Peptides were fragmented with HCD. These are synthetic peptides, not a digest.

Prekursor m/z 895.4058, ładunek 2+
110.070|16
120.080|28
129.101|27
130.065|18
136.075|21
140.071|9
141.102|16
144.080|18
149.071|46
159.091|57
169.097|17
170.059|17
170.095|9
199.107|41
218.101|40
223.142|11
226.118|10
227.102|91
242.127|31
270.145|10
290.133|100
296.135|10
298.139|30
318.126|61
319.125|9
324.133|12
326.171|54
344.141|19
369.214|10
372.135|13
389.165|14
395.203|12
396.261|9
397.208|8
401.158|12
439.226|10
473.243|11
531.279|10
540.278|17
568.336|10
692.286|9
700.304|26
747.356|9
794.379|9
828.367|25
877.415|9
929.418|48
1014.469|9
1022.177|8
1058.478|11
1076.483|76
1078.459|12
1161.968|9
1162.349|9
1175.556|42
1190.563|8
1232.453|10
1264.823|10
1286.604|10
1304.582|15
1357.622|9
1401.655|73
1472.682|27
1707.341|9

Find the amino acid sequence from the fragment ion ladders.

A precursor at m/z 895.4058 with charge 2+ means a neutral mass of 1788.797 Da.

y series read C-terminus first; origin at water plus a proton (19.018):
y? 439.226: +420.208 = an unread stretch
y? 540.278: +101.052 = T
y? 700.304: +160.026 = C(+57.02)
y? 828.367: +128.063 = Q
y? 929.418: +101.051 = T
y? 1076.483: +147.065 = F
y? 1175.556: +99.073 = V
y? 1304.582: +129.026 = E
y? 1472.682: +168.100 = a gap (could be A + P, in either order)
From: last y ion; to: whole peptide (MH+); difference: 317.12 = a gap (could be M + W, in either order)

b series | from N-terminus | start H+ (1.007):
b2 318.126: +317.119 = a gap (could be M + W, in either order)
b3 389.165: +71.039 = A

The complement of y 1304.582 lies 97.06 from b 389.165: P

What the steps support is [317.119]APEVFTQC[Carbamidomethyl]T[420.208]; they leave the rest open.

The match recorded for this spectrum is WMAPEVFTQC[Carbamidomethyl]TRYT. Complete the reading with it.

Gap 317.119 -> WM (317.120)
Gap 420.208 -> RYT (420.212)
The peptide's calculated mass is 1788.796 Da.

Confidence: 0.99
Peak labels: y3 at 439.226; y4 at 540.278; y5 at 700.304; y6 at 828.367; y7 at 929.418; y8 at 1076.483; y9 at 1175.556; y10 at 1304.582; y11 at 1401.655; y12 at 1472.682; b2 at 318.126; b3 at 389.165; y8-H2O at 1058.478; y10-H2O at 1286.604; a2 at 290.133; AP-CO internal at 141.102; AP internal at 169.097; PE-CO internal at 199.107; PE internal at 227.102; APE internal at 298.139; PEV internal at 326.171; APEV internal at 397.208; PEVF internal at 473.243; Imm-F at 120.080; Imm-Y at 136.075; Imm-W at 159.091